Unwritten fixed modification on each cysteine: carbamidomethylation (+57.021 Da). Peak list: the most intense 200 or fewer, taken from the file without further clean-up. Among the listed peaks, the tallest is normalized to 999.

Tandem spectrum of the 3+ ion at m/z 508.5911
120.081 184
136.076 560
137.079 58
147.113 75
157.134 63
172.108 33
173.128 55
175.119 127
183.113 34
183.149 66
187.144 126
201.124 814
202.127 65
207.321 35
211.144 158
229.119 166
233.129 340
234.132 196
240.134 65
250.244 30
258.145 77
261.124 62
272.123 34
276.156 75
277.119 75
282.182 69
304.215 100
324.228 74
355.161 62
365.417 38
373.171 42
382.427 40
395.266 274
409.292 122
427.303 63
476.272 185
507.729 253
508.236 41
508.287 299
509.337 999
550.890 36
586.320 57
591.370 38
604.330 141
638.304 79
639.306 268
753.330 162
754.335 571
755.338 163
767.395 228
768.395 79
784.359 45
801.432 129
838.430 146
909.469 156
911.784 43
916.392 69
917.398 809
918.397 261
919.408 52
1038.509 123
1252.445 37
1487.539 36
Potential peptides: {"DLGSIEAAYQTVEK": 0.99}
Share of listed intensity explained: 32% | Bonds covered: 10 of 13 | Precursor neutral mass: 1522.751 Da | Order taken from the database: D1-L2, G3-S4, T11-V12
Assignments: immonium Y = 136.076, immonium Y isotope = 137.079, y1 = 147.113, a2 = 201.124, a2 isotope = 202.127, b2 = 229.119, a3 = 258.145, internal EAA = 272.123, y2 = 276.156, b4-H2O = 355.161, b4 = 373.171, y4 = 476.272, y5-H2O = 586.320, y5 = 604.330, y6 = 767.395, y6 isotope = 768.395, y7 = 838.430, y8 = 909.469, y9 = 1038.509

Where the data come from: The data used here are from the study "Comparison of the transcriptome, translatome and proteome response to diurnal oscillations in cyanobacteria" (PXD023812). Biological source: Synechocystis sp. PCC 6803 substr. GT-I. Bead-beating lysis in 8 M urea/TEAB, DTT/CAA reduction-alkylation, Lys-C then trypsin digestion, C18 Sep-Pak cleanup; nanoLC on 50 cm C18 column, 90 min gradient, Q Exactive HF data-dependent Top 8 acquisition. Protein cleavage by trypsin. For these measurements the instrument was Q Exactive HF and fragmentation was done by HCD.